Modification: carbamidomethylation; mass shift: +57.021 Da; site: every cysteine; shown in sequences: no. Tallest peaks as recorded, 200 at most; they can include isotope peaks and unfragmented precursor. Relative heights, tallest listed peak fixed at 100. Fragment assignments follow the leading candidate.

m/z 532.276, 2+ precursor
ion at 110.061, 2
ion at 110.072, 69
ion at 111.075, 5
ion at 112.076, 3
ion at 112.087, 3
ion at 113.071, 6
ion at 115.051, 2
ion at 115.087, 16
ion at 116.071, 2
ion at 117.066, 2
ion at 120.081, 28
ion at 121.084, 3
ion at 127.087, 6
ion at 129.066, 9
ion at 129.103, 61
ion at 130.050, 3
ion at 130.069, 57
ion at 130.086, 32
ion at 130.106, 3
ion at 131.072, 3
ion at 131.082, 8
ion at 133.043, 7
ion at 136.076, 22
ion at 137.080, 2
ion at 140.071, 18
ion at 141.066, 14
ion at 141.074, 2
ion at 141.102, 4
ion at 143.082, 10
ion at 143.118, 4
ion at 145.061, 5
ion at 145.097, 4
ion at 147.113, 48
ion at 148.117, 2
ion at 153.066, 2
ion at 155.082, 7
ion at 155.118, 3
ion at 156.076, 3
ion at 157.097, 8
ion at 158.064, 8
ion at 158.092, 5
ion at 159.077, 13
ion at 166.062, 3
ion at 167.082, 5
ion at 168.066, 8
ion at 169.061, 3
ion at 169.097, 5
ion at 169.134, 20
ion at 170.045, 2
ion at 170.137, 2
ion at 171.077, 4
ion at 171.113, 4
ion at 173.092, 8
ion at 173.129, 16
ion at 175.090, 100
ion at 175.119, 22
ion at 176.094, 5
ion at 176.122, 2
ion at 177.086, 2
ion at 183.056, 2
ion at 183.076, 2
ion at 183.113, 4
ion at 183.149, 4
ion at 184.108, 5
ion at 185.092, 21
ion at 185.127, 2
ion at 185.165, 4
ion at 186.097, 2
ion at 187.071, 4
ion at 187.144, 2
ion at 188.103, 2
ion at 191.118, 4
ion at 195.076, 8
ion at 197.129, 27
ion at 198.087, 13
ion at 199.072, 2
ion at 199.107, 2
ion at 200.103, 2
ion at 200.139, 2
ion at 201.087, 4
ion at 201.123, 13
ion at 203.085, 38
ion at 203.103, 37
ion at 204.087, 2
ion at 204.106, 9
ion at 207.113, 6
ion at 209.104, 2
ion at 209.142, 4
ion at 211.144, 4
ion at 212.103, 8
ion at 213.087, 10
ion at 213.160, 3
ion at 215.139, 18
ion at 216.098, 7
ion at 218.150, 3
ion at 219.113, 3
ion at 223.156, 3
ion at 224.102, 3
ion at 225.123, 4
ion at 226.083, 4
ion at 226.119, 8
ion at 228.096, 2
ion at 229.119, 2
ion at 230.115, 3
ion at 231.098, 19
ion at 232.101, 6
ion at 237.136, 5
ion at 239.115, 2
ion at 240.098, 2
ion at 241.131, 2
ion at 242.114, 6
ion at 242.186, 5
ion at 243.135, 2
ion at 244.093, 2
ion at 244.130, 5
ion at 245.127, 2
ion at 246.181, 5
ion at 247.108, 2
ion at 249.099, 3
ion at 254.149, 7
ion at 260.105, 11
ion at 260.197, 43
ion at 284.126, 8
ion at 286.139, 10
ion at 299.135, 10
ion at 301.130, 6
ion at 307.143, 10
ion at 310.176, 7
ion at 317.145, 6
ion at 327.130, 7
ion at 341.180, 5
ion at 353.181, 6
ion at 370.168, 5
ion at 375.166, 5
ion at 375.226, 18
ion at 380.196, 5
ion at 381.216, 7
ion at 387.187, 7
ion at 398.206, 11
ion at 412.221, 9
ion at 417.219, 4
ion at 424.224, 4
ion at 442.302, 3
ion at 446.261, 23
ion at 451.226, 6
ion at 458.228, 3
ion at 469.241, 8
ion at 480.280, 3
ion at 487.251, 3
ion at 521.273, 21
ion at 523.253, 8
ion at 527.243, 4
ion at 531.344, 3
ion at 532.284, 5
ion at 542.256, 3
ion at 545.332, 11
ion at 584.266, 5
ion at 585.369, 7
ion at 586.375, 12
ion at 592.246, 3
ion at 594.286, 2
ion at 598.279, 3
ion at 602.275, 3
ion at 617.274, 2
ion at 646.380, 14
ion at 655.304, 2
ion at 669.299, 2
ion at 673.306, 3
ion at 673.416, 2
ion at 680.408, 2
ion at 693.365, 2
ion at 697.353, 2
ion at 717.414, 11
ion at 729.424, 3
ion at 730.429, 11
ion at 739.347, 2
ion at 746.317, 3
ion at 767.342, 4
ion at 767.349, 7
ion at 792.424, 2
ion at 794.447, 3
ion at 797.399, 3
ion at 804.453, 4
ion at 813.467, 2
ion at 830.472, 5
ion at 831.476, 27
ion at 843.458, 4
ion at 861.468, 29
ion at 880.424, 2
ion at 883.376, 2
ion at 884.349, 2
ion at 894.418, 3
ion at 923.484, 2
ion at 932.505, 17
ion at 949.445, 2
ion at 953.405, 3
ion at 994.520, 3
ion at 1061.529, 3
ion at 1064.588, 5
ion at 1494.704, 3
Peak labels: 147.113 = y1, 260.197 = y2, 375.226 = y3, 446.261 = y4, 545.332 = y5, 646.380 = y6, 717.414 = y7, 804.453 = y8, 861.468 = y9, 932.505 = y10, 203.085 = b2, 260.105 = b3, 129.103 = y1-18, 130.086 = y1-17, 242.186 = y2-18, 843.458 = y9-18, 175.090 = a2, 198.087 = internal AGS-18, 216.098 = internal AGS, 286.139 = internal VAD, 317.145 = internal GSAT, 387.187 = internal TVAD, 148.117 = y1 M+1, 176.094 = a2 M+1, 204.087 = b2 M+1
What it could be:
1. MAGSATVADLK, 99%
Formula: C44H78N12O16S; Monoisotopic mass: 1062.5379 Da; Cleavages seen: 10 of 10; Neutral mass: 1062.537 Da; Order taken from the database: none

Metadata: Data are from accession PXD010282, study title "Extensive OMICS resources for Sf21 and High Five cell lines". Species in the dataset: Spodoptera frugiperda and Trichoplusia ni. Recorded for this sample: strain: Sf21; material: cells; extract: tryptic peptides, high pH reversed-phase prefractionated; method: MaxQuant Andromeda peak list, HCD FTMS. The protein sample was treated with trypsin for digestion. Charge deconvolution was applied to those fragments whose charge was readable.